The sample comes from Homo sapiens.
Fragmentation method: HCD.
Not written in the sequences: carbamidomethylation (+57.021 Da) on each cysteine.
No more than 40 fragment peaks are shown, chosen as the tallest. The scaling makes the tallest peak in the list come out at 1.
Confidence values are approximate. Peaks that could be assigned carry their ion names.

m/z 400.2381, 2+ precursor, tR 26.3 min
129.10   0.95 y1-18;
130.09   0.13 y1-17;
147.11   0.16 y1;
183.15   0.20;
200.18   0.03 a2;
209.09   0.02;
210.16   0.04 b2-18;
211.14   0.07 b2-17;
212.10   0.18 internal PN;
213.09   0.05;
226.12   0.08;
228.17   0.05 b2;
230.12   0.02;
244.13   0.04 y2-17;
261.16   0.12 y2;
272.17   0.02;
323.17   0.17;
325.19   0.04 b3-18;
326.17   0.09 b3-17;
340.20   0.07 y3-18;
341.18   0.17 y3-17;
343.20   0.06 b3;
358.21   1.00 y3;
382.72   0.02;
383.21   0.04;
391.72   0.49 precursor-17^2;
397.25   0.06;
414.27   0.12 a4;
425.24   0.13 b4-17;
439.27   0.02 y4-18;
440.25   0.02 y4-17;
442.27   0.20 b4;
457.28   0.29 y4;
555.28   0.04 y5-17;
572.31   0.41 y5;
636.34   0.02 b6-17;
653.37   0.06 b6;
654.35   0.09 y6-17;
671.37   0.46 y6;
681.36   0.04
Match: KVDVPNK (firm, 99%)
Modifications: none
Chemical formula: C35H62N10O11
Calculated mass: 798.4600 Da
Intensity explained: 89%
Cleavages seen: 6 of 6
From protein: Fibronectin type 3 and ankyrin repeat domains protein 1 (FANK1, Q8TC84)
Protein positions: 136-142
Observed mass: 798.462 Da
Stretches of unproven order: none